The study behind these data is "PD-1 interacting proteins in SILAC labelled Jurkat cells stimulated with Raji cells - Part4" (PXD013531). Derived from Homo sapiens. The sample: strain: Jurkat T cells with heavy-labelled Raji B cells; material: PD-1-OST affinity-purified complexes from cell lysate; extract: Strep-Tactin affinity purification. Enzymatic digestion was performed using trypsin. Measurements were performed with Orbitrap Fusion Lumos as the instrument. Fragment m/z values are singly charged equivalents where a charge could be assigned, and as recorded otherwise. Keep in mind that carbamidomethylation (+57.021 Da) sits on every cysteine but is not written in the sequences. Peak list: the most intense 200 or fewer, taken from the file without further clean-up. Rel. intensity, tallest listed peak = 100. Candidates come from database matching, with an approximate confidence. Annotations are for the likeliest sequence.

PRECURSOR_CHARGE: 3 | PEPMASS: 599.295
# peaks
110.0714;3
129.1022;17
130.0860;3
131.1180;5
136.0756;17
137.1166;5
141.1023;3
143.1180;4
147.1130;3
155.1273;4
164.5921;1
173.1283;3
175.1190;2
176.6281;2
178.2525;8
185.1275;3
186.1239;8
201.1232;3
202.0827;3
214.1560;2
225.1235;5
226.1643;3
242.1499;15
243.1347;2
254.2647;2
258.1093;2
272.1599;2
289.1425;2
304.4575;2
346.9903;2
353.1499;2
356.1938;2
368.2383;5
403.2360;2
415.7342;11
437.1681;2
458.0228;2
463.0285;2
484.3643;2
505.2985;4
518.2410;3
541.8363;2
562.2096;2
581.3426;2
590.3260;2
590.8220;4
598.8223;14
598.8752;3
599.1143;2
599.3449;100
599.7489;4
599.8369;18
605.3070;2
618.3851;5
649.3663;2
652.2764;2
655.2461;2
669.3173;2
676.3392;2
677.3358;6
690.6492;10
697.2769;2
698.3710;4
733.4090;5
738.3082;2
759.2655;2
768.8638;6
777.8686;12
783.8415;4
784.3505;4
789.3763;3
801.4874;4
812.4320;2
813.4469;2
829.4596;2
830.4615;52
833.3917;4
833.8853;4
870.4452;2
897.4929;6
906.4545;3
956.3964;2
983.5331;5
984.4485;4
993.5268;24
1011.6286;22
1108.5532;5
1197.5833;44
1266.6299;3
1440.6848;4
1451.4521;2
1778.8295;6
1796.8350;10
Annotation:
ion	m/z
y1	155.1273
y2	226.1643
y4	368.2383
y5	505.2985
y6	618.3851
y7	733.4090
y8	830.4615
y8²⁺	415.7342
y9	993.5268
y10	1108.5532
y11²⁺	605.3070
y12	1266.6299
y13²⁺	677.3358
y14	1440.6848
y15²⁺	777.8686
b2	242.1499
b3	356.1938
y1-H2O	137.1166
y15-H2O²⁺	768.8638
y16-NH3²⁺	833.3917
b2-NH3	225.1235
a2	214.1560
int NS	202.0827
int GTDY	437.1681
immonium H	110.0714
immonium Y	136.0756
Ranking:
1) IQNSSGTDYPDIHAAAK(+8.01) (0.99)
Modifications: a heavy SILAC label on K17; Monoisotopic mass: 1794.8628 Da; Species: Homo sapiens; Order not shown by the fragments: I1-Q2